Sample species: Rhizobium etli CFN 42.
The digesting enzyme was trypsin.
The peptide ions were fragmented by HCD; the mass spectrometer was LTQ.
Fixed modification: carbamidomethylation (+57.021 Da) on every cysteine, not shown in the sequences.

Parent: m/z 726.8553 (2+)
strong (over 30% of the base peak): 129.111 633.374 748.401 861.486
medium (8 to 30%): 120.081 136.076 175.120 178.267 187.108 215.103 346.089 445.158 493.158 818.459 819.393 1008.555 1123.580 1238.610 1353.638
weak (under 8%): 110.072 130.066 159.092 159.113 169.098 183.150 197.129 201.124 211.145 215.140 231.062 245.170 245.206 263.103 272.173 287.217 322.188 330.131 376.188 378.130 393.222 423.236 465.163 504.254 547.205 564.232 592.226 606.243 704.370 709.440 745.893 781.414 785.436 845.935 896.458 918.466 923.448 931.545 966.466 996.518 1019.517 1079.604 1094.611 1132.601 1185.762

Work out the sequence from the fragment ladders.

Precursor record: m/z 726.8553 | charge 2+ | neutral mass 1451.696 Da.

The y ions, taken from the C-terminus, build up from water plus a proton (19.018):
y1 175.120: +156.102 = R
y2 322.188: +147.068 = F
y3 423.236: +101.048 = T
y5 633.374: +210.138 = a gap that could be L/I + P
y6 748.401: +115.027 = D
y7 861.486: +113.085 = L/I
y8 1008.555: +147.069 = F
y9 1123.580: +115.025 = D
y10 1238.610: +115.030 = D
y11 1353.638: +115.028 = D
Step from the final y ion to the whole peptide (MH+): 99.07 = V

Reading from the N-terminal end, the b series starts at a proton (1.007):
b2 215.103: +214.096 = a gap that could be D + V
b3 330.131: +115.028 = D
b4 445.158: +115.027 = D
b5 592.226: +147.068 = F

Reading, N- to C-terminus: VDDDFLD[210.138 Da]TFR (unresolved stretches are given as masses). Any L could be I.

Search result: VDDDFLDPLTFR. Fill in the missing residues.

PL accounts for the 210.138 gap (calc. 210.137).
Whole peptide: calculated 1451.693 Da, measured 1451.696.

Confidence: 99%
Annotated peaks: 120.08 = F immonium, 175.12 = y1, 183.15 = int PL-CO, 187.11 = a2, 197.13 = int LT-H2O, 211.15 = int PL, 215.10 = b2, 215.14 = int LT, 231.06 = int DD, 263.10 = int DF, 322.19 = y2, 330.13 = b3, 346.09 = int DDD, 376.19 = int DFL, 378.13 = int DDF, 423.24 = y3, 445.16 = b4, 493.16 = int DDDF, 564.23 = a5, 592.23 = b5, 633.37 = y5, 748.40 = y6, 861.49 = y7, 1008.56 = y8, 1123.58 = y9, 1238.61 = y10, 1353.64 = y11